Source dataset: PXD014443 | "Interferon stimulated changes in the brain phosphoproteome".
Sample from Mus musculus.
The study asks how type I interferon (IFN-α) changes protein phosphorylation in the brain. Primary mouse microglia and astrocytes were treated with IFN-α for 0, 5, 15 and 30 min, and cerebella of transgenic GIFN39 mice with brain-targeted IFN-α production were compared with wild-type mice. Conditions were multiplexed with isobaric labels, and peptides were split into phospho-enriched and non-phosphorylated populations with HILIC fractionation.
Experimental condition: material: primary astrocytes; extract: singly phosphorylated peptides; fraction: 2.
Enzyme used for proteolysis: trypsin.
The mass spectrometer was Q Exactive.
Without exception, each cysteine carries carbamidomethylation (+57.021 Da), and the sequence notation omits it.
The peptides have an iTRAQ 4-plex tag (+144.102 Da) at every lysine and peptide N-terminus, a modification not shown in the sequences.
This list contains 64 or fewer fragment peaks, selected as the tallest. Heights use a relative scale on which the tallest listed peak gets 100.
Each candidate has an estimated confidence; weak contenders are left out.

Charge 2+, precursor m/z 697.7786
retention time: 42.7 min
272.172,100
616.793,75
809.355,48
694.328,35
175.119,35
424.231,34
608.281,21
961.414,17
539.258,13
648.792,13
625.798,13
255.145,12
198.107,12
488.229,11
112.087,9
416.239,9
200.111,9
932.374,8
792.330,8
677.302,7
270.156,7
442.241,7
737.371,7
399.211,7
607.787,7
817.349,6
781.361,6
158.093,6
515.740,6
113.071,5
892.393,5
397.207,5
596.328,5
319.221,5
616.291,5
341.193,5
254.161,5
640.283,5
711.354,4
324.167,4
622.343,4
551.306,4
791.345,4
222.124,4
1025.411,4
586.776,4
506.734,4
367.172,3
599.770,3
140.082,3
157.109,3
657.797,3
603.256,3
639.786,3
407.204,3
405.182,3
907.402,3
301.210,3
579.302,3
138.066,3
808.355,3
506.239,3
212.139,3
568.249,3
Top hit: RDYDDM[+15.9949]S[+79.9663]PR
Certainty: 99%
Precursor error: -2.1 ppm
Cleavages seen: 7 of 8
Protein's organism: Mus musculus
Ion assignments:
112.087 imm(R-NH3)
157.109 y1-H2O
158.093 y1-NH3
175.119 y1
254.161 y2-H2O
255.145 y2-NH3
272.172 y2
301.210 b1
341.193 y3-H3PO4
399.211 b2-NH3
405.182 b5(2+)
416.239 b2
488.229 y4-H3PO4
551.306 a3
579.302 b3
603.256 y5-H3PO4
648.792 p-H3PO4(2+)
677.302 b4-NH3
694.328 b4
781.361 a5
791.345 b5-H2O
792.330 b5-NH3
809.355 b5
892.393 b6-CH4SO
1025.411 b7-H3PO4